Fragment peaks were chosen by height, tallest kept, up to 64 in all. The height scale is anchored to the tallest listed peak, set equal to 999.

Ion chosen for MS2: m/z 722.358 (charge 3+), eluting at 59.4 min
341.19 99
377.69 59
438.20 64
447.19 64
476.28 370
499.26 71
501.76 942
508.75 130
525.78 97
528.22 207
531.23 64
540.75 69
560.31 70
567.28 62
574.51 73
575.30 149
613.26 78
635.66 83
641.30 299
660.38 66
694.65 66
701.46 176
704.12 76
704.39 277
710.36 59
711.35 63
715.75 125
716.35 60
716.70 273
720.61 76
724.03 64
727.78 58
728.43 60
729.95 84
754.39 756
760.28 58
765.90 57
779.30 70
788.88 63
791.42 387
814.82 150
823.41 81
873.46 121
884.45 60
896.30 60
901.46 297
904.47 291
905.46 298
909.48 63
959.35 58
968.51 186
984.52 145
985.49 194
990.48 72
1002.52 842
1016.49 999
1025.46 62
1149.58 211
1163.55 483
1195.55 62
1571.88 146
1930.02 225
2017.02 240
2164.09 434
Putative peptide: NEHFLIFN(deam)FPNSDISLTR - 0.99
Elemental formula: C99H145N25O30
Intensity explained: 62%
Backbone bonds with an ion: 10 of 17
Protein: Uncharacterized protein (D1632_06175, A0A3M7LB10)
Location: 104-121
Order not shown by the fragments: N1-F4, D13-I14, S15-R18
Marked peaks:
377.69 → b6 2+
476.28 → y4
501.76 → y9 2+
508.75 → b8 2+
528.22 → b4
575.30 → y10 2+
641.30 → b5
704.39 → y6
716.35 → precursor-H2O 3+
754.39 → b6
791.42 → y7
873.46 → a7
884.45 → y15-NH3 2+
901.46 → b7
905.46 → y8
984.52 → y9-H2O
985.49 → y9-NH3
1002.52 → y9
1016.49 → b8
1149.58 → y10
1163.55 → b9

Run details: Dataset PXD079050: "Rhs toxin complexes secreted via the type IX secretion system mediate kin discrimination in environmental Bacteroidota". Sample source (organism): Chryseobacterium nematophagum. Experimental condition: material: culture supernatant (secreted proteins); genotype: wild type; time: overnight culture; extract: TCA precipitation. Cleavage enzyme: trypsin. Instrument for these spectra: timsTOF HT.